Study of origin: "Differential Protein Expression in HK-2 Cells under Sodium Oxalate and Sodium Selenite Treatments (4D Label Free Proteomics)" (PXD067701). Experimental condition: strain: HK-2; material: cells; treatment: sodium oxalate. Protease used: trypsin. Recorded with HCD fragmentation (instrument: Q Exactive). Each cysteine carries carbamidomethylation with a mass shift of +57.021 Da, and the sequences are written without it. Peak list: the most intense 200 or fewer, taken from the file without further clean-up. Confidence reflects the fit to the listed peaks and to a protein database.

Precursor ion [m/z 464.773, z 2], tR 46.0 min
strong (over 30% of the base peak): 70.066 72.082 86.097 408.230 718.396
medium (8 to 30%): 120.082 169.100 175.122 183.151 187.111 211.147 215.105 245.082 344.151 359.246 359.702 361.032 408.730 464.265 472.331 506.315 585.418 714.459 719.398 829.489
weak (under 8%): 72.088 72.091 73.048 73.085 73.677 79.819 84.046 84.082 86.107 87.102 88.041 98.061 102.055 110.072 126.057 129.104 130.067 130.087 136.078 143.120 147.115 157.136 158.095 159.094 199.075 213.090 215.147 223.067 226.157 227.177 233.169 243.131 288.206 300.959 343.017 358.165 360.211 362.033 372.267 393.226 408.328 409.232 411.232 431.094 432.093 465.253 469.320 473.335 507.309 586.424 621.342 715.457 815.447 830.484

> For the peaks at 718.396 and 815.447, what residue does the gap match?
Subtraction gives 97.051, which matches the residue mass of proline (P) (97.053).

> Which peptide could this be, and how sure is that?
IPPDLFAR (confident, 99%)

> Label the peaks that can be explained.
70.066 [immonium P], 408.230 [y7^2], 718.396 [y6], 86.097 [immonium L/I], 408.730 [y7^2+i], 183.151 [a2], 359.702 [y6^2], 719.398 [y6+i], 506.315 [y4], 175.122 [y1], 120.082 [immonium F], 211.147 [b2], 621.342 [y5], 409.232 [y7^2+2i], 815.447 [y7], 87.102 [immonium L/I+i], 213.090 [int. PD], 393.226 [y3], 88.041 [immonium D], 158.095 [y1-NH3]

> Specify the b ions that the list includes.
b2.

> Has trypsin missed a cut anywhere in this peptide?
Count: 0.

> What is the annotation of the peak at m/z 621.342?
Identity of m/z 621.342: y5 - the last 5 residues (DLFAR), charge 1+.

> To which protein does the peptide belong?
Transcription elongation factor A protein 1 (TCEA1, P23193), residues 215 to 222.